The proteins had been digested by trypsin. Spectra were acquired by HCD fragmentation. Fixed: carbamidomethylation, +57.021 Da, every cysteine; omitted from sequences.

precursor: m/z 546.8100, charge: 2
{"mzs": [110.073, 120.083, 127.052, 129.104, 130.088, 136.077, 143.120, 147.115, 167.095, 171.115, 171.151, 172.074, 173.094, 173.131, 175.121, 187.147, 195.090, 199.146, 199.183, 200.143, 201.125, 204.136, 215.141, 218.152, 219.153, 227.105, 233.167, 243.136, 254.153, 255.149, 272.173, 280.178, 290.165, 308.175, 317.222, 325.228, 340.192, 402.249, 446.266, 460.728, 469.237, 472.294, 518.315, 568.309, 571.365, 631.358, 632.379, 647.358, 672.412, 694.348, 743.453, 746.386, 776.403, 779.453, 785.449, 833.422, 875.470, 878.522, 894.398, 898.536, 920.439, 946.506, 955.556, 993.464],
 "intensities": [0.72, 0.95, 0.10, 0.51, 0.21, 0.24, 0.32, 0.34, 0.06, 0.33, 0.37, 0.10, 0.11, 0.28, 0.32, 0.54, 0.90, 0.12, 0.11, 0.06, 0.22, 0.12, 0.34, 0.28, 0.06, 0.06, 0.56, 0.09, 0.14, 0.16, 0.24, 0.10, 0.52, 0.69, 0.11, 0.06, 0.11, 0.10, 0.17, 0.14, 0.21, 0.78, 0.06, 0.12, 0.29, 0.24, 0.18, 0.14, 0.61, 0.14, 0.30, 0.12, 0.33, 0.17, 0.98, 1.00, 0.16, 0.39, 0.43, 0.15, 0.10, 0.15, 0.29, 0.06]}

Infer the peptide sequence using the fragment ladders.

The precursor ion at m/z 546.8100 carries charge 2+, so its neutral mass is 1091.605 Da.

The y ladder begins at 19.018 (water plus a proton) and is read from the C-terminus:
y1 147.115: +128.097 = K
y2 218.152: +71.037 = A
y3 317.222: +99.070 = V
y4 446.266: +129.044 = E
y? 785.449: +339.183 = an open gap
y? 898.536: +113.087 = L/I
y? 955.556: +57.020 = G
From the end of the y ladder to the whole peptide (MH+): 137.06 = H

b fragments, read from the N-terminus, starting with one proton (1.007):
b2 195.090: +194.083 = a gap, perhaps G + H
b3 308.175: +113.085 = L/I
b5 518.315: +210.140 = a gap, perhaps L/I + P
b6 647.358: +129.043 = E
b7 776.403: +129.045 = E
b8 875.470: +99.067 = V
b9 946.506: +71.036 = A
Remainder from the last b ion to MH+ minus water: 128.10 = K

Together the steps give HGL{210.140}EEVAK, with each open stretch written as its mass. Read L as L or I.

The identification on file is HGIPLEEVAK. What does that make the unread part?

210.140 = PL (calculated 210.137)
Total: 1091.598 Da calculated, 1091.605 Da from the precursor.

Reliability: near certain, 99%
Fragment ions: 110.073 -> imm H, 129.104 -> y1-H2O, 130.088 -> y1-NH3, 147.115 -> y1, 167.095 -> a2, 195.090 -> b2, 200.143 -> y2-H2O, 201.125 -> y2-NH3, 218.152 -> y2, 280.178 -> a3, 290.165 -> b3-H2O, 308.175 -> b3, 317.222 -> y3, 340.192 -> PLE internal, 446.266 -> y4, 469.237 -> PLEE internal, 518.315 -> b5, 647.358 -> b6, 776.403 -> b7, 785.449 -> y7, 875.470 -> b8, 898.536 -> y8, 946.506 -> b9, 955.556 -> y9